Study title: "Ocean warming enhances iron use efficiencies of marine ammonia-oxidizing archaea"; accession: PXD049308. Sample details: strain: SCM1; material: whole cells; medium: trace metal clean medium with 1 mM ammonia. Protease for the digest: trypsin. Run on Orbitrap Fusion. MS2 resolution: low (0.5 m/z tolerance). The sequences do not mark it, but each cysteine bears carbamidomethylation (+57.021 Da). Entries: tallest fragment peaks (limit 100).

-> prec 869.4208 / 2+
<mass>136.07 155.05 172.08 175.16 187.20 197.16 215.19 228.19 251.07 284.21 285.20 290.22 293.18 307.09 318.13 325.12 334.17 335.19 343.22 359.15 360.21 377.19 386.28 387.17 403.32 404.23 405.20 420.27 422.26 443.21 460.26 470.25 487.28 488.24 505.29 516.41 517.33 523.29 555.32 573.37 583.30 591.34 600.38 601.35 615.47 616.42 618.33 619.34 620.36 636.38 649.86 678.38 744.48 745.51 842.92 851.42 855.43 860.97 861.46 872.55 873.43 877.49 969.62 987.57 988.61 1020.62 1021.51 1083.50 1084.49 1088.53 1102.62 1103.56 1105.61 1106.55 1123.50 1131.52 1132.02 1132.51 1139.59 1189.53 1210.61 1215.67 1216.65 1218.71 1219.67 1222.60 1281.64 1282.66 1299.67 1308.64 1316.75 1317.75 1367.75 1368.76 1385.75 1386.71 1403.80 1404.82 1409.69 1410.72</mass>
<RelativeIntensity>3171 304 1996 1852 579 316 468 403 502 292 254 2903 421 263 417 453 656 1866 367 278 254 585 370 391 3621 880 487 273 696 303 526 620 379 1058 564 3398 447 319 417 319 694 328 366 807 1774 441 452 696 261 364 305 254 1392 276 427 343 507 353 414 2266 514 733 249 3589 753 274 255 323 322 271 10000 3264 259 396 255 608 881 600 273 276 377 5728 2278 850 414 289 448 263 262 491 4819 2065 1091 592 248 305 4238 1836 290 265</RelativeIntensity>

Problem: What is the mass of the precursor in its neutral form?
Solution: 1736.827 Da [(m/z − 1.00728) × 2].

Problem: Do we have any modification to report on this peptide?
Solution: No reportable modification.

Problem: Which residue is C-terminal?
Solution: Arginine (R).

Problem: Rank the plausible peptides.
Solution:
#1 GNYSTLDDQEVIIDR [high]

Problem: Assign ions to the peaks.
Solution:
y9: 1102.62
y10: 1215.67
y11: 1316.75
y12: 1403.80
y3: 403.32
y8: 987.57
y4: 516.41
y9 13C: 1103.56
imm(Y): 136.07
y2: 290.22
y10 13C: 1216.65
y7: 872.55
y11 13C: 1317.75
b2: 172.08
b3: 335.19
y1: 175.16
y12 13C: 1404.82
y5: 615.47
y6: 744.48
y8 13C: 988.61
b4: 422.26
b6-NH3: 619.34
b5-H2O: 505.29
y7 13C: 873.43
b6-H2O: 618.33
y4 13C: 517.33
y5 13C: 616.42
b3-NH3: 318.13
b10-NH3: 1106.55
y3-NH3: 386.28
b6: 636.38
b5: 523.29
y12-NH3: 1386.71
b2-NH3: 155.05
b11: 1222.60
y6 13C: 745.51
y11-NH3: 1299.67
b6-NH3 13C: 620.36
b10-H2O: 1105.61
b10: 1123.50
y8-H2O: 969.62
y12-H2O: 1385.75